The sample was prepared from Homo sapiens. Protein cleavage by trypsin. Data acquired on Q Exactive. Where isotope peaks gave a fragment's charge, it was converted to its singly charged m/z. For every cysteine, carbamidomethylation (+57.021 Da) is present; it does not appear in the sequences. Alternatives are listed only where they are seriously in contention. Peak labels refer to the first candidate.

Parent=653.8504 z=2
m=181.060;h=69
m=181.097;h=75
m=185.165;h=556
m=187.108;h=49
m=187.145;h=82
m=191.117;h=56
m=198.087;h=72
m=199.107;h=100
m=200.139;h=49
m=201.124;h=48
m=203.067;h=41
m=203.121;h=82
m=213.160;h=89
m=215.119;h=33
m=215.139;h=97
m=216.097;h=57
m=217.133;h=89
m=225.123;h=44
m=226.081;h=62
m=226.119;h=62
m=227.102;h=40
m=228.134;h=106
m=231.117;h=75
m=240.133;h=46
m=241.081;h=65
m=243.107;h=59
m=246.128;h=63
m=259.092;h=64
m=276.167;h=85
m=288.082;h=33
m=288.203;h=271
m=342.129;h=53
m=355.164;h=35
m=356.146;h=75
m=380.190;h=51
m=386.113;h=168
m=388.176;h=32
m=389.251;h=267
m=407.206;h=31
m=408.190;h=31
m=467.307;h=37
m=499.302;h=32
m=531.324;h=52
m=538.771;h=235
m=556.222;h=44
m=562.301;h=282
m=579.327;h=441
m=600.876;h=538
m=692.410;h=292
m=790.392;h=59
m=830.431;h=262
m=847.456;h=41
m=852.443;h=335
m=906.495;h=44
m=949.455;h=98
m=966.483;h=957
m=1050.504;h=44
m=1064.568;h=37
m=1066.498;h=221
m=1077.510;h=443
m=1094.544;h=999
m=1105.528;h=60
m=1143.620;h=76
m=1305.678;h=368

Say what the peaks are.
- 1094.544: y_8+
- 966.483: y_7+
- 185.165: a_2+
- 1077.510: y_8-NH3+
- 579.327: y_4+
- 852.443: y_6+
- 692.410: y_5+
- 562.301: y_4-NH3+
- 288.203: y_2+
- 389.251: y_3+
- 538.771: y_8-H2O++
- 228.134: internal-VQ
- 949.455: y_7-NH3+
- 215.139: internal-TL
- 213.160: b_2+
- 187.145: internal-TL-CO
- 243.107: internal-QN
- 200.139: internal-VQ-CO

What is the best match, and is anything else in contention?
LVQNCLW(kyn)TLR (confidence 0.90)

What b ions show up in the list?
b2.

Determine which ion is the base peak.
For m/z 1094.544, the assignment is y_8+: the last 8 residues (QNCLWTLR), charge 1+.

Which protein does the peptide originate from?
Junction plakoglobin (JUP, P14923), residues 368 to 377 (not unique: other genes encoding it, 1).